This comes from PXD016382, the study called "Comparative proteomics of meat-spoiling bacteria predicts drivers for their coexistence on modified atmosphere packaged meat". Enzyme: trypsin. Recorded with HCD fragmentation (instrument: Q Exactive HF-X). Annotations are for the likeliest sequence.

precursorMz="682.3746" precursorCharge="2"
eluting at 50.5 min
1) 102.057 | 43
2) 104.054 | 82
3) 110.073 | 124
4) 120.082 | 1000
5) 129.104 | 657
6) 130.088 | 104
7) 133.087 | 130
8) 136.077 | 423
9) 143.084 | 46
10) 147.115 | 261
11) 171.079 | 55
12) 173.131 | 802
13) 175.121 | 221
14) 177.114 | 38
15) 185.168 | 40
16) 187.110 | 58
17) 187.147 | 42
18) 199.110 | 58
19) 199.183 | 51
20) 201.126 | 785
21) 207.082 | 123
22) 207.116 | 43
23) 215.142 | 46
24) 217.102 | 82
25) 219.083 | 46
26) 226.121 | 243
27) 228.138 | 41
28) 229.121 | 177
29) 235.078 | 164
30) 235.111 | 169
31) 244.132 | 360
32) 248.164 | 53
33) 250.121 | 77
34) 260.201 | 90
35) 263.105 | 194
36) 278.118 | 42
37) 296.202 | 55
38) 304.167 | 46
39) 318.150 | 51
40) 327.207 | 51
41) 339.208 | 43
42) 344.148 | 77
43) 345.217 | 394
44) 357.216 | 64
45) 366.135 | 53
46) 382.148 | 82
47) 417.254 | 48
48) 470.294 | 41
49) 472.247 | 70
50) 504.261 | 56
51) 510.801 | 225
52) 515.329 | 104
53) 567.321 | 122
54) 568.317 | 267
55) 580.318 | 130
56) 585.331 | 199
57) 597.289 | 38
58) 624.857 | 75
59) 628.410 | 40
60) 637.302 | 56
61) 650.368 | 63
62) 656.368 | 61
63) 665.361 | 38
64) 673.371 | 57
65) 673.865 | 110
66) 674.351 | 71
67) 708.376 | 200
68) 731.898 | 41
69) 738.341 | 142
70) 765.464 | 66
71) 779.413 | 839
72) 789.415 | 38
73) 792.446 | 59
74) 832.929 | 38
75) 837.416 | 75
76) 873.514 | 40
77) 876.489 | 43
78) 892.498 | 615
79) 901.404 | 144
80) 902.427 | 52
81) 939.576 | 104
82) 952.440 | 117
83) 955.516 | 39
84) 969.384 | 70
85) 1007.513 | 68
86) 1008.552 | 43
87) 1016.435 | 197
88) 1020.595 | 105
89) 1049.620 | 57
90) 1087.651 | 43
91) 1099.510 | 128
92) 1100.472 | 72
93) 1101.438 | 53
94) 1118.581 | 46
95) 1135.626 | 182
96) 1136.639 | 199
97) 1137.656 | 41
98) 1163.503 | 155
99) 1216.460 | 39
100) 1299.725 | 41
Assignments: 102.057 E immonium; 136.077 Y immonium; 175.121 y1; 201.126 a2; 229.121 b2; 304.167 y2; 344.148 b3; 357.216 internal IDK; 417.254 y3; 472.247 b4; 510.801 y8++; 567.321 b5-H2O; 568.317 y9++; 580.318 y4; 585.331 b5; 624.857 y10++; 656.368 b6; 673.371 p-H2O++; 673.865 p-NH3++; 708.376 y5; 779.413 y6; 892.498 y7; 1020.595 y8; 1135.626 y9; 1136.639 y9 isotope
Call: DIDKLAQYIER, probability 99%
Formula: C60H98N16O20
Theoretical neutral mass: 1362.7143 Da
Error: +14.9 ppm
Matched intensity: 38%
Order not fixed by the main ion series: none
Probable co-eluting peptide: SLFDYTM(+15.99)DDIK [z=2] - 147.115 y1; 260.201 y2; 738.341 y6; 901.404 y7; 1016.435 y8; 1163.503 y9